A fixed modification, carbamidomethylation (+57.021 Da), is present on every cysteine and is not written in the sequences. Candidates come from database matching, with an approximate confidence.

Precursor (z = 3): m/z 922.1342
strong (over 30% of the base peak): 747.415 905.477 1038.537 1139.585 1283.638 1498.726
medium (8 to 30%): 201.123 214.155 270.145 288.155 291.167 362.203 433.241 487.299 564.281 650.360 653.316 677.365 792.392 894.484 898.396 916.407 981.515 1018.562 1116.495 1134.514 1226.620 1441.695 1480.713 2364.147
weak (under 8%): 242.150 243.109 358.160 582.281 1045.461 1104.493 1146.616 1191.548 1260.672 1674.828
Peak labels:
291.167 y3 +SGK
362.203 y4 +A
433.241 y5 +A
564.281 y6 +M
677.365 y7 +L
792.392 y8 +D
905.477 y9 +I
1018.562 y10 +I
1146.616 y11 +Q
1260.672 y12 +N
1674.828 y16
2364.147 y23
201.123 b2 +SI
288.155 b3 +S
270.145 b3-H2O
243.109 int AGN
Top hit: SISLN(deam)GFAGNKDDALNQIIDLMAASGK [0.85] / SISLNGFAGN(deam)KDDALNQIIDLMAASGK [0.10]
The fragments leave the site open.
Modifications: deamidation on N5; Calculated mass: 2763.3749 Da; Protein: PTS fructose transporter subunit IIC (fruA, A0A0B7GV04); Precursor neutral mass: 2763.381 Da; Order not shown by the fragments: S1-I2, N5-K11, D12-L15, S25-K27

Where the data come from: Recorded for this sample: organism: Treponema phagedenis; material: cell pellet. Peptides were generated by digestion with trypsin. Instrument for these spectra: Q Exactive.